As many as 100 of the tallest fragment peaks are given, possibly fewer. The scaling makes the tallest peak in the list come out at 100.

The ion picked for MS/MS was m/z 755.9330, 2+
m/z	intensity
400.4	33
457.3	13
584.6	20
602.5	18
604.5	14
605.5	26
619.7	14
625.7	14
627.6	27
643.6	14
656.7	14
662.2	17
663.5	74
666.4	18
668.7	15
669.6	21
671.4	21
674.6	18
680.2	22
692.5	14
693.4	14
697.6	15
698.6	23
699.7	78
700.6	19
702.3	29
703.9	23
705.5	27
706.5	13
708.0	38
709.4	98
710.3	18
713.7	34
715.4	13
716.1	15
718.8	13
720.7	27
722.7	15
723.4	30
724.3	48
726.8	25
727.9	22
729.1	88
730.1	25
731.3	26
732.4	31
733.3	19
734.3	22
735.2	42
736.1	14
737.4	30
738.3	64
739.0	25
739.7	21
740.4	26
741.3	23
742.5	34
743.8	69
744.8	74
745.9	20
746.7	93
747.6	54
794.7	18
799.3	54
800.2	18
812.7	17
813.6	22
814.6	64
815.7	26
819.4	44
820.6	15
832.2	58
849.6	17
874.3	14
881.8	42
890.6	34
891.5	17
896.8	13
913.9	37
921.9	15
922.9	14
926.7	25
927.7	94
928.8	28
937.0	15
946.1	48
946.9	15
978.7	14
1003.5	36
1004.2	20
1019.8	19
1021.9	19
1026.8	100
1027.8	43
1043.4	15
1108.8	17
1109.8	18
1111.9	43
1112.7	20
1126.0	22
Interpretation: LGSQVVLDALDKPR
How sure: confident
Modified residues: none; Formula: C66H115N19O21; Calculated mass: 1509.8515 Da; Precursor mass error: -0.0 ppm; Intensity explained: 21%; Backbone bonds with an ion: 6 of 13; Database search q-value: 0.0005; Precursor neutral mass: 1509.851 Da; Order taken from the database: L1-Q4, A9-D11, K12-R14
Peak labels: 400.4 [y3], 699.7 [y6], 814.6 [y7], 927.7 [y8], 1026.8 [y9], 1126.0 [y10], 584.6 [b6], 697.6 [b7], 812.7 [b8], 1111.9 [b11], 700.6 [y6 M+1], 815.7 [y7 M+1], 928.8 [y8 M+1], 1027.8 [y9 M+1], 1112.7 [b11 M+1]

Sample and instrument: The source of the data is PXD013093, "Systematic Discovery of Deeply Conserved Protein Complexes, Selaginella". Sampled organism(s): Selaginella moellendorffii. The sample: run type: fraction series; material: green tissue; extract: native protein extract, size exclusion chromatography; fraction: SEC fraction 23. Proteins were proteolysed with trypsin. Analysis was carried out on Orbitrap Fusion Lumos. Expect fragment mass errors of up to 0.5 m/z.